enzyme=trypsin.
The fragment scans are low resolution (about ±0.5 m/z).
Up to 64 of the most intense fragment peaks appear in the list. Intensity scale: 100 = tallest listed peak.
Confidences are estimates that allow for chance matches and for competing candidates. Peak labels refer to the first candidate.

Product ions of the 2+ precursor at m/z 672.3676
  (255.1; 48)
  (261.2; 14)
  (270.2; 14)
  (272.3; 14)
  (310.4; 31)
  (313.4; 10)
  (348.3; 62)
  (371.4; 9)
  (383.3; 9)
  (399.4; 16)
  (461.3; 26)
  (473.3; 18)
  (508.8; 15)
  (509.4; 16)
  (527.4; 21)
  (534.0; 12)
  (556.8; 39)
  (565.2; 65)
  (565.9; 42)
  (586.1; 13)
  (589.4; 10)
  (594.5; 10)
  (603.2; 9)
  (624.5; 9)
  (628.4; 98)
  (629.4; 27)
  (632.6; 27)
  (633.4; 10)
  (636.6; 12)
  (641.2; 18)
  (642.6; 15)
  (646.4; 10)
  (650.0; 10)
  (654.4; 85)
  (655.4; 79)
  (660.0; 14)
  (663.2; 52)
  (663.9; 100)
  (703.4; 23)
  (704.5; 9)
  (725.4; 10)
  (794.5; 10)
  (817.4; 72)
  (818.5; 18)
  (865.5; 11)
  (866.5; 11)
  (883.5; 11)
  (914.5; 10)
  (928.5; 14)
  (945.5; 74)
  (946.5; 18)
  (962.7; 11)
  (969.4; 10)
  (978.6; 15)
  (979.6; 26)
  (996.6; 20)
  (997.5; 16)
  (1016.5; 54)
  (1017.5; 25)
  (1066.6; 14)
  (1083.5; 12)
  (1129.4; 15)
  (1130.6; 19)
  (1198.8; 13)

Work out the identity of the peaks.
261.2 y2 +NK, 348.3 y3 +S, 461.3 y4 +L, 589.4 y5 +Q, 703.4 y6 +N, 817.4 y7 +N, 945.5 y8 +Q, 473.3 y8++, 1016.5 y9 +A, 508.8 y9++, 565.2 y10++ +L, 399.4 b4, 527.4 b5 +Q, 883.5 b8 +NNQ, 996.6 b9 +L, 1083.5 b10 +S, 509.4 b5-H2O, 865.5 b8-H2O, 978.6 b9-H2O, 979.6 b9-NH3, 1066.6 b10-NH3, 371.4 a4, 663.2 p-H2O++, 704.5 y6 13C, 818.5 y7 13C, 946.5 y8 13C, 997.5 b9 13C, 1017.5 y9 13C

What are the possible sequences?
LTLAQNNQLSNK [0.99]

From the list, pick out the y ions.
y2, y3, y4, y5, y6, y7, y8, y9 and y10.

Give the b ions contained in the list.
b4, b5, b8, b9 and b10.

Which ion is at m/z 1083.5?
Peak at m/z 1083.5, assigned b10: the first 10 residues (LTLAQNNQLS), charge 1+.

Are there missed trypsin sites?
Count: 0.